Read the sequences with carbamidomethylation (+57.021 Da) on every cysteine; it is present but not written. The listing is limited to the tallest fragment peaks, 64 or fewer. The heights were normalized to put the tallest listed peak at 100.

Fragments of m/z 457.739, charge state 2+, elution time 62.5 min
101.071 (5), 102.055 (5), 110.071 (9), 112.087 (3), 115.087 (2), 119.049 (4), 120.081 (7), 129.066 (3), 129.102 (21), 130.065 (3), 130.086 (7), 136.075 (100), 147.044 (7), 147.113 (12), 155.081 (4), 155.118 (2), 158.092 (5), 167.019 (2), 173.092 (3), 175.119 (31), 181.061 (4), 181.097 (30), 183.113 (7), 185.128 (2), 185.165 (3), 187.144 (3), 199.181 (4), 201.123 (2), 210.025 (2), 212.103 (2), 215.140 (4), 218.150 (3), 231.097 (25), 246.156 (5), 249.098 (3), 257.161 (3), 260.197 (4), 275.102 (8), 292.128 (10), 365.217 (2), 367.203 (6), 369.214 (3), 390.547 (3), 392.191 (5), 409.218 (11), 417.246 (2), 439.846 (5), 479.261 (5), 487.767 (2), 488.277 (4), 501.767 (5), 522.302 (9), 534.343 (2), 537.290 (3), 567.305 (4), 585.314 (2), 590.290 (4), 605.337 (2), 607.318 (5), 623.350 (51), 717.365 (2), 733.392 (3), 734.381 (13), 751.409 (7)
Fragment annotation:
y1 +R 175.119
y2 +A 246.156
y3 +Y 409.218
y4 +L 522.302
y5 +T 623.350
y6 +Q 751.409
b2 +YQ 292.128
y1-NH3 158.092
y3-NH3 392.191
y5-H2O 605.337
y6-H2O 733.392
y6-NH3 734.381
y6-H2O++ 367.203
b2-NH3 275.102
TL-CO internal 187.144
TL internal 215.140
immonium Q 101.071
immonium R-NH3 112.087
immonium Y 136.075
What it could be:
#1 YQTLYAR, probability 0.99
Mods: none

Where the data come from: Taxon: Homo sapiens. Sample conditions: strain: primary erythroid progenitor (CFU-E) cells; material: whole cell lysate; clinical group: healthy donor; treatment: unstimulated, growth factor deprived; method: label-free LC-MS/MS, Q Exactive. Proteins were proteolysed with trypsin. The data were collected using HCD fragmentation.